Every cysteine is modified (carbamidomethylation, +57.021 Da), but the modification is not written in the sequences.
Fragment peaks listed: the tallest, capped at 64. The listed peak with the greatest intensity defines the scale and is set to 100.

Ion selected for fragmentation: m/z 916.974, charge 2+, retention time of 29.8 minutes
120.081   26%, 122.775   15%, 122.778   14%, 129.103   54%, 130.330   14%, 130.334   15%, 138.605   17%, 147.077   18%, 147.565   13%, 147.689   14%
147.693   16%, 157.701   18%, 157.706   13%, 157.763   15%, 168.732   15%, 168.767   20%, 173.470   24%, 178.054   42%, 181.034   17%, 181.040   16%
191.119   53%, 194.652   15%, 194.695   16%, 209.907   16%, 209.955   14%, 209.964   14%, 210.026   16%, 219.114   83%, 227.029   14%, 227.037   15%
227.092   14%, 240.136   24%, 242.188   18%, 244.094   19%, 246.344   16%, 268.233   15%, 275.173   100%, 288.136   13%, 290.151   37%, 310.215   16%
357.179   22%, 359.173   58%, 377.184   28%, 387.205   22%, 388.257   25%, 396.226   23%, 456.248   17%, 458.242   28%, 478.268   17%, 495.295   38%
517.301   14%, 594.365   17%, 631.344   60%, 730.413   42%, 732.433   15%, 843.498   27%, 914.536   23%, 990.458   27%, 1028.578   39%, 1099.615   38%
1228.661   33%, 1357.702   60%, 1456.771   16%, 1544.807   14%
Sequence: AFASVEEANALVNEIKQ, 99%
Modifications: none
Elemental formula: C80H129N21O28
Backbone bonds with an ion: 15 of 16
Protein match: Uncharacterized protein (KsCSTR_14590, Q1Q1C8)
Organism: Kuenenia stuttgartiensis
Peptide ends: one end was not made by the enzyme
Assignments:
120.081   26% F immonium, 122.775   15% unassigned, 122.778   14% unassigned, 129.103   54% unassigned, 130.330   14% unassigned, 130.334   15% unassigned, 138.605   17% unassigned, 147.077   18% y1, 147.565   13% unassigned, 147.689   14% unassigned
147.693   16% unassigned, 157.701   18% unassigned, 157.706   13% unassigned, 157.763   15% unassigned, 168.732   15% unassigned, 168.767   20% unassigned, 173.470   24% unassigned, 178.054   42% unassigned, 181.034   17% unassigned, 181.040   16% unassigned
191.119   53% a2, 194.652   15% unassigned, 194.695   16% unassigned, 209.907   16% unassigned, 209.955   14% unassigned, 209.964   14% unassigned, 210.026   16% unassigned, 219.114   83% b2, 227.029   14% unassigned, 227.037   15% unassigned
227.092   14% unassigned, 240.136   24% unassigned, 242.188   18% int IK, 244.094   19% int NE, 246.344   16% unassigned, 268.233   15% unassigned, 275.173   100% y2, 288.136   13% unassigned, 290.151   37% b3, 310.215   16% unassigned
357.179   22% int NEI, 359.173   58% b4-H2O, 377.184   28% b4, 387.205   22% unassigned, 388.257   25% y3, 396.226   23% unassigned, 456.248   17% int LVNE, 458.242   28% b5-H2O, 478.268   17% unassigned, 495.295   38% unassigned
517.301   14% y4, 594.365   17% unassigned, 631.344   60% y5, 730.413   42% y6, 732.433   15% unassigned, 843.498   27% y7, 914.536   23% y8, 990.458   27% b10, 1028.578   39% y9, 1099.615   38% y10
1228.661   33% y11, 1357.702   60% y12, 1456.771   16% y13, 1544.807   14% unassigned

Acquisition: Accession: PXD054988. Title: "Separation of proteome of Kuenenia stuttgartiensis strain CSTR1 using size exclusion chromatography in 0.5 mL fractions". Organism of origin: Candidatus Kuenenia stuttgartensis. Experimental condition: run type: fraction series; strain: CSTR1; material: cell extract; extract: size exclusion fraction F4 (0.5 mL); fraction: F4. The proteins were cleaved with trypsin. MS2 spectra: HCD, acquired on Orbitrap Fusion.